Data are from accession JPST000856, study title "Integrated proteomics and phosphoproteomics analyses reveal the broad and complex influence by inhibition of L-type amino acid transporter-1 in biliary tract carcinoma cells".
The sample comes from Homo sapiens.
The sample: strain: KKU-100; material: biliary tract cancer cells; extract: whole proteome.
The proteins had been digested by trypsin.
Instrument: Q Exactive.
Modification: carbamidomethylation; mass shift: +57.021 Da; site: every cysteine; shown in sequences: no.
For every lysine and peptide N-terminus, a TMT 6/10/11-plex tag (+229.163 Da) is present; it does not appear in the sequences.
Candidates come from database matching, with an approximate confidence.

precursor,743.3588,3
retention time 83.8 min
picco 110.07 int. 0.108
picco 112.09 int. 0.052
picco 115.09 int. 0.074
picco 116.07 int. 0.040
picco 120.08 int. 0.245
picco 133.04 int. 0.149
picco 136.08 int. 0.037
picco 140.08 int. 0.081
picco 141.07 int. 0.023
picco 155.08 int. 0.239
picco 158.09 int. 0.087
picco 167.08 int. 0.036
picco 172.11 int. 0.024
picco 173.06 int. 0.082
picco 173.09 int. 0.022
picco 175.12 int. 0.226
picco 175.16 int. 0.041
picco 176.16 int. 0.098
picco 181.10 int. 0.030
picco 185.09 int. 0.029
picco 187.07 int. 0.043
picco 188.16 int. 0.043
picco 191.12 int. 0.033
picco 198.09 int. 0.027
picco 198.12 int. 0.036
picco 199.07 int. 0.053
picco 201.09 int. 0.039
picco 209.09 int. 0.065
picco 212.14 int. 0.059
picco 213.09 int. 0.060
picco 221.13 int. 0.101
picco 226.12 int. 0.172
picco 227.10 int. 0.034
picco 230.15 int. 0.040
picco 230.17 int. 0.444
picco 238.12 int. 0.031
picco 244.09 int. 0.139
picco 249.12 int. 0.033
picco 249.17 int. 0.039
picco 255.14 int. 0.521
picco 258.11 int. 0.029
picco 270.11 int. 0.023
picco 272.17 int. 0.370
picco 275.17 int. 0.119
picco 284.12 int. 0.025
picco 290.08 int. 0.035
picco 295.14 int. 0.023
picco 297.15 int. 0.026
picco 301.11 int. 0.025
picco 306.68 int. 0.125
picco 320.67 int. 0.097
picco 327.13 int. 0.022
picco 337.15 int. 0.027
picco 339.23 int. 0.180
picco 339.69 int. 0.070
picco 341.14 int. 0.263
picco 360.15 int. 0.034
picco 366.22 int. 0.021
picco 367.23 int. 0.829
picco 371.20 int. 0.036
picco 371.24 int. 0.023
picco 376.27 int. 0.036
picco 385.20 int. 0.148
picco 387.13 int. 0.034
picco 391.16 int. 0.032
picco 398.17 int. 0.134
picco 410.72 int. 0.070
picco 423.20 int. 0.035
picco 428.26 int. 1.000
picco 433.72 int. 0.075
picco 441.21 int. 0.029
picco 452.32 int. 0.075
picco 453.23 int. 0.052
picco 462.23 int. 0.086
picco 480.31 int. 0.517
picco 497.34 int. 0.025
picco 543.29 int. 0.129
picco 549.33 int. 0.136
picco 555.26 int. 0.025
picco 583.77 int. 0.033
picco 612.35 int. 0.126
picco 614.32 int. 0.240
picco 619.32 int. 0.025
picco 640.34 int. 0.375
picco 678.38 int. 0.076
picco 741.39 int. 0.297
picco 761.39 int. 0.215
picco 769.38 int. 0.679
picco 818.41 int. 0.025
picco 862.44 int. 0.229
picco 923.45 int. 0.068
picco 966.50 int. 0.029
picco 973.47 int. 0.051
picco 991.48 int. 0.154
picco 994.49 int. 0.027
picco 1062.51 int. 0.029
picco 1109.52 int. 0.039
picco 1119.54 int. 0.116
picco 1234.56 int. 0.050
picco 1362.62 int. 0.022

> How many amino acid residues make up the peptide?
Residue count: 19.

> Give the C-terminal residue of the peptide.
R = arginine.

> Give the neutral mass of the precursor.
2227.055 Da [(m/z − 1.00728) × 3].

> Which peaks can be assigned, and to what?
110.07 is immonium H | 112.09 is immonium R-NH3 | 120.08 is immonium F | 133.04 is immonium C(cam) | 155.08 is int PG | 158.09 is y1-NH3 | 173.06 is int DG | 173.09 is int AE-CO | 175.12 is y1 | 187.07 is int AD | 201.09 is int AE | 209.09 is int EP-H2O | 221.13 is int TF-CO | 226.12 is int PGA | 227.10 is int EP | 230.17 is whole tag | 244.09 is int GAD | 249.12 is int TF | 255.14 is y2-NH3 | 258.11 is int GAE | 272.17 is y2 | 284.12 is int EPG | 290.08 is int CE | 301.11 is int GADG | 320.67 is b3(2+) | 339.23 is a1 | 341.14 is int PGAD | 367.23 is b1 | 371.24 is y3 | 385.20 is b4(2+) | 387.13 is int CEP | 391.16 is int FADG | 398.17 is int PGADG | 428.26 is y4 | 433.72 is b5(2+) | 452.32 is a2 | 453.23 is b6-H2O(2+) | 462.23 is b6(2+) | 480.31 is b2 | 543.29 is y5 | 555.26 is b8(2+) | 583.77 is b9(2+) | 612.35 is a3 | 614.32 is y6 | 640.34 is b3 | 741.39 is a4 | 761.39 is y7 | 769.38 is b4 | 862.44 is y8 | 923.45 is b6 | 966.50 is a7 | 973.47 is y9-H2O | 991.48 is y9 | 994.49 is b7 | 1062.51 is y10 | 1109.52 is b8 | 1119.54 is y11 | 1234.56 is y12 | 1362.62 is y14

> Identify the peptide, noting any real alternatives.
HLCEPGADGAETFADGVPR (confidence 99%)